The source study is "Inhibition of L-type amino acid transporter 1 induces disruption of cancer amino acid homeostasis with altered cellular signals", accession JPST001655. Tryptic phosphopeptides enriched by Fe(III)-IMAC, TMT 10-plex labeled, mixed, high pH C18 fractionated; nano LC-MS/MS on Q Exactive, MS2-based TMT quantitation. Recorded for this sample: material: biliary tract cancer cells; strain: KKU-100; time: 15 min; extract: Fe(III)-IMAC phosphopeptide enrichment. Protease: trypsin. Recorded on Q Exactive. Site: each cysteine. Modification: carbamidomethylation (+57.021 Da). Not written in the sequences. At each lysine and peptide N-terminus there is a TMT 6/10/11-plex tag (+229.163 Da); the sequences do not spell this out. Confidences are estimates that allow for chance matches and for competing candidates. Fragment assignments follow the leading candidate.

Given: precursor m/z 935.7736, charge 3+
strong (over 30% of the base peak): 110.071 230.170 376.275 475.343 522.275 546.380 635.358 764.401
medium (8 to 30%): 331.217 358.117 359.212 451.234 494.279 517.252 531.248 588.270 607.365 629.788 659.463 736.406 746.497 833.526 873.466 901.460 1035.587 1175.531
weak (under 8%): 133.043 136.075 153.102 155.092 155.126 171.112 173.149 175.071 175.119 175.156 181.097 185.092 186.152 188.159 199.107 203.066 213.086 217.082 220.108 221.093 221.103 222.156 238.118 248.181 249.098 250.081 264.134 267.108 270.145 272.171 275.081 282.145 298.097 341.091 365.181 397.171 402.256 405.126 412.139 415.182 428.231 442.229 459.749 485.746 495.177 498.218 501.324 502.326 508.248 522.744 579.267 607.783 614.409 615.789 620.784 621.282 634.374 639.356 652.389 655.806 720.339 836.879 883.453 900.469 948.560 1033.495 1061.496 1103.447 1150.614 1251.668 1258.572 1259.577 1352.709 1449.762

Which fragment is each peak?
110.071 is imm. H; 133.043 is imm. C(cam); 136.075 is imm. Y; 171.112 is int(AV); 175.071 is int(SS); 181.097 is int(PT-H2O); 199.107 is int(PT); 203.066 is int(DS); 217.082 is int(TD); 230.170 is tag ion; 249.098 is int(EH-H2O); 267.108 is int(EH); 275.081 is int(CN); 298.097 is int(HC); 331.217 is a1; 359.212 is b1; 376.275 is y1; 405.126 is int(DSDS); 412.139 is int(HCN); 415.182 is int(PTTD); 442.229 is b5-H2O²⁺; 451.234 is b5²⁺; 475.343 is y2; 494.279 is a2; 522.275 is b2; 531.248 is b6²⁺; 546.380 is y3; 579.267 is b7-H2O²⁺; 588.270 is b7²⁺; 607.365 is a3; 629.788 is b8-H3PO4²⁺; 635.358 is b3; 659.463 is y4; 736.406 is a4; 746.497 is y5; 764.401 is b4; 833.526 is y6; 836.879 is b12-H3PO4²⁺; 873.466 is a5; 883.453 is b5-H2O; 901.460 is b5; 948.560 is y7; 1033.495 is a6; 1035.587 is y8; 1061.496 is b6; 1150.614 is y9; 1175.531 is b7; 1251.668 is y10; 1258.572 is b8-H3PO4; 1259.577 is b8-H3PO4 M+1; 1352.709 is y11; 1449.762 is y12

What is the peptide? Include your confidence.
  EYIEHCNT[+79.9663]PTTDSDSSIAVK: near certain

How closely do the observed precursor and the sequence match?
Taking 935.7733 as the calculated m/z, the error equals +0.3 ppm.

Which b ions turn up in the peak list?
b1, b2, b3, b4, b5, b6 and b7.

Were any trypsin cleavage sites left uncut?
No missed cleavages.

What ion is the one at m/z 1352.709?
That's y11 at m/z 1352.709, in other words the last 11 residues (TTDSDSSIAVK), charge 1+.